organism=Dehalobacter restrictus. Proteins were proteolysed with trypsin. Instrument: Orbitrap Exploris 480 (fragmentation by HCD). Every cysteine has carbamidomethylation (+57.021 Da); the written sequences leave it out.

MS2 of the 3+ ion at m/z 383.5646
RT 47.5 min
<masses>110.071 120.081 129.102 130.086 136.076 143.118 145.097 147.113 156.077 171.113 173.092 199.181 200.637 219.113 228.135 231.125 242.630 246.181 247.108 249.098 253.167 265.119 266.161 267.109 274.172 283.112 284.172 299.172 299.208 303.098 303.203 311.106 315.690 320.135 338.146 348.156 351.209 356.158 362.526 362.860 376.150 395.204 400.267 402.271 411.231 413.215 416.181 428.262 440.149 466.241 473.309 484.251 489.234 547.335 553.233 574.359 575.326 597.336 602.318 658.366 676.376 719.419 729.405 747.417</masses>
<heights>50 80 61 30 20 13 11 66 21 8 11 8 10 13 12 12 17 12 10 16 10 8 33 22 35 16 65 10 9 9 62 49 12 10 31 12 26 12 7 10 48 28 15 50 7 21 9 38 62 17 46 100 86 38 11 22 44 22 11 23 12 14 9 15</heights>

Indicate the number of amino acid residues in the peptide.
A total of 11 residues.

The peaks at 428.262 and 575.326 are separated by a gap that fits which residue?
The spacing comes out at 147.064. That corresponds to phenylalanine (F), residue mass 147.068.

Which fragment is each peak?
147.113: y1 +K, 246.181: y2 +V, 303.203: y3 +G, 402.271: y4 +V, 473.309: y5 +A, 574.359: y6 +T, 428.262: b4, 575.326: b5 +F, 676.376: b6 +T, 747.417: b7 +A, 129.102: y1-H2O, 130.086: y1-NH3, 253.167: b2-NH3, 411.231: b4-NH3, 658.366: b6-H2O, 729.405: b7-H2O, 400.267: a4, 547.335: a5, 719.419: a7, 228.135: int. AVG, 120.081: immonium F

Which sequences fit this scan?
LRGTFTAVGVK
Reliability: 99%

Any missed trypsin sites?
1 found, after R2.